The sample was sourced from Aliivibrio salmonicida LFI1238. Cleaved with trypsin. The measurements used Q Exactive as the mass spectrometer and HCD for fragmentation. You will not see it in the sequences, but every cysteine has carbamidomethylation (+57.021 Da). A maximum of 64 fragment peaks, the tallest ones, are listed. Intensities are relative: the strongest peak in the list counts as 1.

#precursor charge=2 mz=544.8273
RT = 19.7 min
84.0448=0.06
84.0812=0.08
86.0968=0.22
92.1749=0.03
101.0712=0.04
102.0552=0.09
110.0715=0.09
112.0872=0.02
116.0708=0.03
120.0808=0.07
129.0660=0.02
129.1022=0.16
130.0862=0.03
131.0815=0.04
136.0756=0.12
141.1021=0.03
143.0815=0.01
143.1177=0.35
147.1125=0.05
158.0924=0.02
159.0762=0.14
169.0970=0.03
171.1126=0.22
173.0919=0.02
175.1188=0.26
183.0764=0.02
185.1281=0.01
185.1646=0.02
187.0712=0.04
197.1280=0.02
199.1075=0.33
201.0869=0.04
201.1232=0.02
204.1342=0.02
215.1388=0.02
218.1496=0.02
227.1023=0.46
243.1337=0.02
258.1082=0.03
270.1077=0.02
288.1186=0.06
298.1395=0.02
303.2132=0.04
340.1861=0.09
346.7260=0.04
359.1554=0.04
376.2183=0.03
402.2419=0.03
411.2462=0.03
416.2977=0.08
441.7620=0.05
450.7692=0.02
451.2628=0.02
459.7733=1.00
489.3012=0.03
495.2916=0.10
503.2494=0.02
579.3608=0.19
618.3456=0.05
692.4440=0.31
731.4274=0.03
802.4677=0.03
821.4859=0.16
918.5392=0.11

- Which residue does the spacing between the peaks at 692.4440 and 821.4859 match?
  The residue mass of glutamate (E) is 129.0426, which matches the gap of 129.0419.

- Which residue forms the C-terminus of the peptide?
  Arginine, R.

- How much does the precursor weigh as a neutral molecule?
  A neutral mass of 1087.640 Da follows from (m/z − 1.00728) × 2.

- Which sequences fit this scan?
  VAPELYLKR
Estimated probability: 0.99

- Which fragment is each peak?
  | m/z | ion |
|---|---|
| 84.0448 | imm. E-H2O |
| 84.0812 | imm. K-NH3 |
| 86.0968 | imm. L/I |
| 102.0552 | imm. E |
| 112.0872 | imm. R-NH3 |
| 136.0756 | imm. Y |
| 141.1021 | int. AP-CO |
| 143.1177 | a2 |
| 158.0924 | y1-NH3 |
| 169.0970 | int. AP |
| 171.1126 | b2 |
| 175.1188 | y1 |
| 199.1075 | int. PE-CO |
| 215.1388 | int. EL-CO |
| 227.1023 | int. PE |
| 243.1337 | int. EL |
| 298.1395 | int. APE |
| 303.2132 | y2 |
| 340.1861 | int. PEL |
| 346.7260 | y5²⁺ |
| 402.2419 | y6-H2O²⁺ |
| 411.2462 | y6²⁺ |
| 416.2977 | y3 |
| 450.7692 | y7-H2O²⁺ |
| 451.2628 | y7-NH3²⁺ |
| 459.7733 | y7²⁺ |
| 495.2916 | y8²⁺ |
| 503.2494 | int. PELY |
| 579.3608 | y4 |
| 692.4440 | y5 |
| 821.4859 | y6 |
| 918.5392 | y7 |
Another precursor seems to contribute: TGEAIEISAAK (2+, m/z 545.29): y1 147.1125, b2 159.0762, y2 218.1496, b3 288.1186, b4 359.1554, y4 376.2183, y5 489.3012, y6 618.3456, y7 731.4274, y8 802.4677